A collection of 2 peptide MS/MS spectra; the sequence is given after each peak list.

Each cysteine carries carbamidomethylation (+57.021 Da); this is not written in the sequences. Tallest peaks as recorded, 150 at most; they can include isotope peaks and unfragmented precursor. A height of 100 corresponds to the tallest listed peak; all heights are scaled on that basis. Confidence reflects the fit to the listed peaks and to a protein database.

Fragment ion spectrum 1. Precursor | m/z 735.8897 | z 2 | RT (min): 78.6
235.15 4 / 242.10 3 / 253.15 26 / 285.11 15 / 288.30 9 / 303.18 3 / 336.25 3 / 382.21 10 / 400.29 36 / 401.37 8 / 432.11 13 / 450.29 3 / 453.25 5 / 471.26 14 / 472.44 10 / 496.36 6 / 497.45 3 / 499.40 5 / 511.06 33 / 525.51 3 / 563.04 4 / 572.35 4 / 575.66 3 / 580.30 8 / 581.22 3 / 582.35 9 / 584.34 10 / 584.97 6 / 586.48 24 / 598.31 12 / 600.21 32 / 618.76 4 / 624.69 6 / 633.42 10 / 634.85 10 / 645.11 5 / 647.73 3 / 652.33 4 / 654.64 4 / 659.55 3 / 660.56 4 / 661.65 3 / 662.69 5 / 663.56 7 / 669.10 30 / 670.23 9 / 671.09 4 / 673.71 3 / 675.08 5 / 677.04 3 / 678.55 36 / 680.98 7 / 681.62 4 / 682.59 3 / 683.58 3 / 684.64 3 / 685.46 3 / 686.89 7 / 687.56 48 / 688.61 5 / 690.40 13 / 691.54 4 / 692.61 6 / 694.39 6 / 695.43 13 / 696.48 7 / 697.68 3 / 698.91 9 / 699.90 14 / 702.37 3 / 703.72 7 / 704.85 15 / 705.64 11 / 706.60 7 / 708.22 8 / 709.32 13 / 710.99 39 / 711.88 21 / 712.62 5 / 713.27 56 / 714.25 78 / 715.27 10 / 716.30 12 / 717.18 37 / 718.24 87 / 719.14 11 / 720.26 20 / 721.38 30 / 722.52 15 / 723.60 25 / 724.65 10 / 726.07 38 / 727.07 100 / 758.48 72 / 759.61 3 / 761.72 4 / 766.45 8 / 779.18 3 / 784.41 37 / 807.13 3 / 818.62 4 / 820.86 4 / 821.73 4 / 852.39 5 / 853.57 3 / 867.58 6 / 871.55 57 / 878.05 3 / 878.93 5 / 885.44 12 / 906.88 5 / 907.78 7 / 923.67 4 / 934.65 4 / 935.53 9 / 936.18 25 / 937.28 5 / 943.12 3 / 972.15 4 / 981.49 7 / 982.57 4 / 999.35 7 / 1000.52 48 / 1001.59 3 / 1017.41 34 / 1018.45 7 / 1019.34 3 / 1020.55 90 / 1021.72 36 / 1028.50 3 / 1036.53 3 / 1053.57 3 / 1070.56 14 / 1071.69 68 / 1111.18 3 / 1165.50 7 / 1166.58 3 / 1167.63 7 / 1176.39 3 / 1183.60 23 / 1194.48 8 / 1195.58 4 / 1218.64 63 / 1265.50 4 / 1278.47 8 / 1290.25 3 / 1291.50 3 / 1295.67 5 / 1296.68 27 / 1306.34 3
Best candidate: DHFAELATNAILR (99%)
Monoisotopic mass: 1469.7627 Da; Error: +1.5 ppm; Matched intensity: 42%; Cleavages seen: 12 of 12; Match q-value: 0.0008
Explained peaks: b2-H2O at 235.15, b2 at 253.15, y2 at 288.30, b3-H2O at 382.21, b3 at 400.29, b4-H2O at 453.25, b4 at 471.26, a5 at 572.35, b5-H2O at 582.35, y5 at 586.48, b5 at 600.21, y12²⁺ at 678.55, y6 at 687.56, y6+i at 688.61, b6-H2O at 695.43, b6-H2O+i at 696.48, b6 at 713.27, prec-H2O²⁺ at 727.07, y7 at 758.48, y7+i at 759.61, b7-H2O at 766.45, b7 at 784.41, y8 at 871.55, b8 at 885.44, b9-H2O at 981.49, b9 at 999.35, y9 at 1000.52, y9+i at 1001.59, b10 at 1070.56, y10 at 1071.69, b11-H2O at 1165.50, b11 at 1183.60, y11 at 1218.64, b12 at 1296.68

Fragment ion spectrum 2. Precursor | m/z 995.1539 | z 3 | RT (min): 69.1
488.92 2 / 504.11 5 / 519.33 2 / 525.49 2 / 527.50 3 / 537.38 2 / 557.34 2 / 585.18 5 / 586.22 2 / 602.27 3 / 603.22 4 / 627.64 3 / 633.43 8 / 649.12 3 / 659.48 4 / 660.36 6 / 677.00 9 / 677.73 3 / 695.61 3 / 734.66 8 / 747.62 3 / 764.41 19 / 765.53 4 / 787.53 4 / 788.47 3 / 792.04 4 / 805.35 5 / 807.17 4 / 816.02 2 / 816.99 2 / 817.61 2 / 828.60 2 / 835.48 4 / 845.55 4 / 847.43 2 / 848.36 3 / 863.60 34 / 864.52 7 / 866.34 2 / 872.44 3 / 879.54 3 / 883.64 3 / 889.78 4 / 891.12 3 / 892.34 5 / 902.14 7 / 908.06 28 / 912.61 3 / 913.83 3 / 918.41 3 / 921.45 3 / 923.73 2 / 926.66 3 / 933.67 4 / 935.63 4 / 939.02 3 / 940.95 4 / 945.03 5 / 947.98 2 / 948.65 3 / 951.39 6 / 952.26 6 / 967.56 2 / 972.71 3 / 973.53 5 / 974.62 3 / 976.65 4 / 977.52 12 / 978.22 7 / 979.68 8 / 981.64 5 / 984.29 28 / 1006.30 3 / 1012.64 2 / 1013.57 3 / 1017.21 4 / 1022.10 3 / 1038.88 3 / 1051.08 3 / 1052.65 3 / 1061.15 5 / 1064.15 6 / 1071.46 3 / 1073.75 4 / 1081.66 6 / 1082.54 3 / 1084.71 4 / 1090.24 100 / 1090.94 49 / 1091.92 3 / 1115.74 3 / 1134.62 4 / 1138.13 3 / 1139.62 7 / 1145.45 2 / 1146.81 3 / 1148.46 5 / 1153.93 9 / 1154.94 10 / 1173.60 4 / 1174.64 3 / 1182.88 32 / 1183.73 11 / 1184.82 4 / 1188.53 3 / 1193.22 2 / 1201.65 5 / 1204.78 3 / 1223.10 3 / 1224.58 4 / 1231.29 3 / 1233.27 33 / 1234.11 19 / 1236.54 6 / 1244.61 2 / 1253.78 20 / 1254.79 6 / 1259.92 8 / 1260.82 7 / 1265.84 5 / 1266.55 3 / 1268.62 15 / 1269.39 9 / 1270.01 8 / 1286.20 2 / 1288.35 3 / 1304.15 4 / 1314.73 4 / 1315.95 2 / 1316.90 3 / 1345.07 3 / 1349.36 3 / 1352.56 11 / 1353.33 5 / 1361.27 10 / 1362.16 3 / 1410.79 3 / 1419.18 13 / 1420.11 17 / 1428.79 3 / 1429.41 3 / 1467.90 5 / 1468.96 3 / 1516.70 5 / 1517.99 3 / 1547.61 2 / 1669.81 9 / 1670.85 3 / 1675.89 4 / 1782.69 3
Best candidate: YVNAATGKPAPMISDDVYNIVMENKDK (99%)
Monoisotopic mass: 2982.4467 Da; Error: -2.3 ppm; Matched intensity: 47%; Cleavages seen: 18 of 26; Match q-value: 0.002
Explained peaks: b5 at 519.33, y5 at 633.43, y11²⁺ at 677.00, y6 at 764.41, y6+i at 765.53, y7 at 863.60, y7+i at 864.52, y25³⁺ at 908.06, b10 at 973.53, b10+i at 974.62, y8 at 976.65, y19²⁺ at 1090.24, y9 at 1090.94, y9+i at 1091.92, y20²⁺ at 1153.93, y21²⁺ at 1182.88, b12 at 1201.65, y22²⁺ at 1233.27, y10 at 1253.78, y10+i at 1254.79, y23-H2O²⁺ at 1259.92, y23²⁺ at 1268.62, b13 at 1314.73, y25²⁺ at 1361.27, b26²⁺ at 1419.18, y12 at 1467.90, y12+i at 1468.96, b15 at 1516.70, y14 at 1669.81, y14+i at 1670.85

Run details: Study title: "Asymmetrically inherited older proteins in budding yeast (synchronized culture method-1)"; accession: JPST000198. Sample origin: Saccharomyces cerevisiae. The study looks for older proteins that are asymmetrically kept by budding yeast mother cells during division. Cells were synchronized in G1 with alpha-factor mating pheromone, then grown through one cycle while newly made proteins were labelled with a stable isotope amino acid. Mother and daughter cells were then separated and analysed in three datasets, each split into fractions. Cleaved with trypsin. Data were collected on LTQ Orbitrap. Fragment masses are of low resolution, good to about 0.5 m/z.